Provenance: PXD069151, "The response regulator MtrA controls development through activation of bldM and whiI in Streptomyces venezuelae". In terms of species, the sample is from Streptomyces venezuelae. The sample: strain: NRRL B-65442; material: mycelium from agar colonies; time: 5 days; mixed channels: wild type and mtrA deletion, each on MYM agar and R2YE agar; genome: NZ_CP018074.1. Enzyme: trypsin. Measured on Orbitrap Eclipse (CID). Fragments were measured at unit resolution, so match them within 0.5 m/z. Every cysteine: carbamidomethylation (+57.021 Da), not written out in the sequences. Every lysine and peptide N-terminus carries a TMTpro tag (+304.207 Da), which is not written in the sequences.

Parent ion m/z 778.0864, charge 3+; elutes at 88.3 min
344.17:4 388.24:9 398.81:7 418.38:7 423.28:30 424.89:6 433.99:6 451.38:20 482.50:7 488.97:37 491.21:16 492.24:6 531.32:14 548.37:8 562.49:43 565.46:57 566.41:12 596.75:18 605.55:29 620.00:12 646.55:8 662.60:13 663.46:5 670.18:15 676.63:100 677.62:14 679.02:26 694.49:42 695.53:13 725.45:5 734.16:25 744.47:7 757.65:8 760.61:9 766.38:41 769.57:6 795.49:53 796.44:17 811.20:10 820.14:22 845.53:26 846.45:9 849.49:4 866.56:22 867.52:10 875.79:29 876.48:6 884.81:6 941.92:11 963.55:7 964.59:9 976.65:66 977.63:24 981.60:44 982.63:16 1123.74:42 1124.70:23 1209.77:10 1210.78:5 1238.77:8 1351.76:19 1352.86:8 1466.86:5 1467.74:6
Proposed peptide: LIDQAMFDLDATENK
How sure: 99%
Mods: only the fixed ones
Error: +4.1 ppm
Share of listed intensity explained: 84%
Bond coverage: 13 of 14
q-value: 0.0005
From protein: Enolase (eno, A0A5P2AUT9)
Neutral mass: 2331.237 Da
Annotated peaks:
451.38: y1
565.46: y2
694.49: y3
795.49: y4
866.56: y5
433.99: y5++
981.60: y6
1209.77: y8
605.55: y8++
679.02: y9++
744.47: y10++
418.38: b1
531.32: b2
646.55: b3
845.53: b5
423.28: b5++
976.65: b6
488.97: b6++
1123.74: b7
562.49: b7++
1238.77: b8
620.00: b8++
1351.76: b9
676.63: b9++
1466.86: b10
734.16: b10++
769.57: b11++
820.14: b12++
884.81: b13++
941.92: b14++
849.49: y5-NH3
963.55: y6-H2O
964.59: y6-NH3
760.61: b11-H2O++
811.20: b12-H2O++
875.79: b13-H2O++
566.41: y2 isotope
695.53: y3 isotope
796.44: y4 isotope
846.45: b5 isotope
867.52: y5 isotope
977.63: b6 isotope
982.63: y6 isotope
1124.70: b7 isotope
1210.78: y8 isotope
1352.86: b9 isotope